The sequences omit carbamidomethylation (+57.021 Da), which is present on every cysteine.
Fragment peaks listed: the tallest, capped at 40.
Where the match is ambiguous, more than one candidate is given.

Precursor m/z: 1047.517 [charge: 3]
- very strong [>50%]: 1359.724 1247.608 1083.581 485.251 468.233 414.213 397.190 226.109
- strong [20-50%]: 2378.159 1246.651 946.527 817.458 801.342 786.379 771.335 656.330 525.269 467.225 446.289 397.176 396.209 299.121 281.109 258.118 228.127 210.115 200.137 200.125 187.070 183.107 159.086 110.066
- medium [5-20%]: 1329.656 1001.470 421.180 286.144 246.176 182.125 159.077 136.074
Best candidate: QVWAYPQIGEMDSYLLYHEELESLVK (confidence 0.90)
Bond coverage: 8 of 25
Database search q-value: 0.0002
Order not shown by the fragments: Q1-W3, Y5-L15, E20-E22, S23-K26
Peak annotations: imm(Y) at 136.074 | internal-GE-28 at 159.077 | internal-GE at 187.070 | a2 at 200.137 | b3-18 at 396.209 | b3-17 at 397.190 | b3 at 414.213 | y4 at 446.289 | b4-17 at 468.233 | b4 at 485.251 | internal-PQIGE at 525.269 | y7 at 817.458 | y8 at 946.527 | y9 at 1083.581 | y10 at 1246.651 | y11 at 1359.724 | y20-18 at 2378.159

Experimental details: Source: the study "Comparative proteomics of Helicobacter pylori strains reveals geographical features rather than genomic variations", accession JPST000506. Conditions of this sample: organism: Helicobacter pylori. The peptides come from proteins digested with trypsin.